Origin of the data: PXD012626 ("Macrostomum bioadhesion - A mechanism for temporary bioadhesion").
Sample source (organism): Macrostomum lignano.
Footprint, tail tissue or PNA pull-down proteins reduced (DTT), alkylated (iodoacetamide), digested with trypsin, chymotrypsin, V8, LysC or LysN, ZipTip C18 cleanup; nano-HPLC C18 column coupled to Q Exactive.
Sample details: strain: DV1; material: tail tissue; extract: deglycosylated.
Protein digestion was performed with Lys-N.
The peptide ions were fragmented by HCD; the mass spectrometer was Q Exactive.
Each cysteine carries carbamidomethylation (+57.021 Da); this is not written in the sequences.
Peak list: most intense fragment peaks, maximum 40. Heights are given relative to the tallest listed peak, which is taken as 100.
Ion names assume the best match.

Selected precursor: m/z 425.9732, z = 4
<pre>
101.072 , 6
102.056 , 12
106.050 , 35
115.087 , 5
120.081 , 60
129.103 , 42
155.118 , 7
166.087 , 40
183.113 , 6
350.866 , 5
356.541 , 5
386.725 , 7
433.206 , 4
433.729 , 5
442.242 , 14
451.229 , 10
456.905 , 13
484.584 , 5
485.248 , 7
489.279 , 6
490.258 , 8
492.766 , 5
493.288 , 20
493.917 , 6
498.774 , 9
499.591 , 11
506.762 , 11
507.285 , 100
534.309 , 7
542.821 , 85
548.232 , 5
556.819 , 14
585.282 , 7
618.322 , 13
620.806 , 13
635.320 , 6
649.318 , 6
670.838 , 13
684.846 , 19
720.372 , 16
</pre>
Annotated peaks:
106.050 y(1)
489.279 y(4)
618.322 y(5)
442.242 b(8)²⁺
506.762 b(9)²⁺
456.905 b(12)³⁺
499.591 b(13)³⁺
183.113 b(2)-NH3
433.729 b(8)-NH3²⁺
101.072 Imm-Q
102.056 Imm-E
Match: KAAEQRAQEAERQVS (99%)
Modifications: none; Molecular formula: C68H117N25O26; Error: +2.1 ppm; Cleavages seen: 7 of 14; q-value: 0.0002; Measured neutral mass: 1699.864 Da